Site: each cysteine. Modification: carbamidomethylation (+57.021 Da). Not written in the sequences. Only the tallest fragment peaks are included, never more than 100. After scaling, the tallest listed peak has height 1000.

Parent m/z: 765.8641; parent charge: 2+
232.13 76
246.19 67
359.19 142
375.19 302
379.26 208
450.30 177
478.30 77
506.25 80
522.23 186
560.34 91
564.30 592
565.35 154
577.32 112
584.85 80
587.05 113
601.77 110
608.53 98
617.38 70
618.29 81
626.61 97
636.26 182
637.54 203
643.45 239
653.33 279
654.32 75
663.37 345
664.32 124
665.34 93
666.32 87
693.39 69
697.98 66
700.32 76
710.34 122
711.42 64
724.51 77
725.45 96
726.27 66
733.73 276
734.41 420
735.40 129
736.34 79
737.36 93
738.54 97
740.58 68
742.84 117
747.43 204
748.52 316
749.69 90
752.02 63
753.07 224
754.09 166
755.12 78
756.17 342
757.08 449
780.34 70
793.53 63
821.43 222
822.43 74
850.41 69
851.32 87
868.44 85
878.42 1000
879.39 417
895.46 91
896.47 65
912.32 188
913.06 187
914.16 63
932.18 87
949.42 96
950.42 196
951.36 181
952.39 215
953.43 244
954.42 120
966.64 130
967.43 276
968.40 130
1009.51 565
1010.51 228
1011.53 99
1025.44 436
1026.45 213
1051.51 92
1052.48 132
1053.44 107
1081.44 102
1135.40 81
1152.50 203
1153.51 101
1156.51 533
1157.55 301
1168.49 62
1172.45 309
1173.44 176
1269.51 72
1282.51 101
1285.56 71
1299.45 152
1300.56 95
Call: MNLFM(ox)GSAVNAFGR
Confidence: 95%
Theoretical neutral mass: 1529.7119 Da
Mass error: +1.1 ppm
Protein: Lipoxygenase (KP509_38G012900, A0A8T2Q1X5)
Location: 319-332
Taxon: Ceratopteris richardii
Observed mass: 1529.714 Da
Order not shown by the fragments: G13-R14
Fragment ions:
878.42 y9
564.30 y5
757.08 prec-H2O^2+
1025.44 y10
734.41 y7
879.39 y9 iso1
663.37 y6
1172.45 y11
653.33 b5
967.43 b9
643.45 y12^2+
821.43 y8
1026.45 y10 iso1
379.26 y3
1152.50 b11
950.42 b9-NH3
636.26 b5-NH3
450.30 y4
1173.44 y11 iso1
565.35 y5 iso1
359.19 b3
968.40 b9 iso1
735.40 y7 iso1
664.32 y6 iso1
710.34 b6
1081.44 b10
1153.51 b11 iso1
1282.51 b12-NH3
949.42 b9-H2O
851.32 b8-NH3
868.44 b8
506.25 b4
478.30 a4
700.32 y13^2+
232.13 y2
654.32 b5 iso1
822.43 y8 iso1
1285.56 y12
780.34 b7-NH3
693.39 b6-NH3
850.41 b8-H2O
246.19 b2
711.42 b6 iso1

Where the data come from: Sample source (organism): Ceratopteris richardii. Recorded for this sample: run type: fraction series; material: frond extract; extract: native extract, size exclusion chromatography. The peptides result from digestion with trypsin. The spectra were recorded on Orbitrap Fusion. Expect fragment mass errors of up to 0.5 m/z.